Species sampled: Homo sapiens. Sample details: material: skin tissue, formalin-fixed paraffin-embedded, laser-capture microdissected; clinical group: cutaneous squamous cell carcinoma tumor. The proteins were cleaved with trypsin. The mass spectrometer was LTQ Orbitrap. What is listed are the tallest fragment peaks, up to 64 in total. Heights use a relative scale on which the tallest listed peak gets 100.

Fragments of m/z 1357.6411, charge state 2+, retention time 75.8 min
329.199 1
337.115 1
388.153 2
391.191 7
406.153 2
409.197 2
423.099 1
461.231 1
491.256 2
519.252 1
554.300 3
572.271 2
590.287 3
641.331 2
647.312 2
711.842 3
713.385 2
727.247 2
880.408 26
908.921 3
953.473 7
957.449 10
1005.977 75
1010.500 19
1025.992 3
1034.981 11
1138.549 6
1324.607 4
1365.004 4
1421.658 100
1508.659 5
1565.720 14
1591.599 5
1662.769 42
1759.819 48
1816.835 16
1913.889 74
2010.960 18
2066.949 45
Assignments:
554.300 → y6
641.331 → y7 +S
953.473 → y11
1010.500 → y12 +G
1138.549 → y13 +Q
1324.607 → y15 +GE
1421.658 → y16 +P
1565.720 → y18 +GS
1662.769 → y19 +P
1759.819 → y20 +P
880.408 → y20^2+
1816.835 → y21 +G
908.921 → y21^2+
1913.889 → y22 +P
957.449 → y22^2+
2010.960 → y23 +P
1005.977 → y23^2+
519.252 → b5
647.312 → b6 +Q
388.153 → b4-H2O
491.256 → a5
Sequences that fit:
* (+57.02)-GFSGLQGPPGPPGSPGEQGPSGASGPAGPR (60%)
* none of these (40%)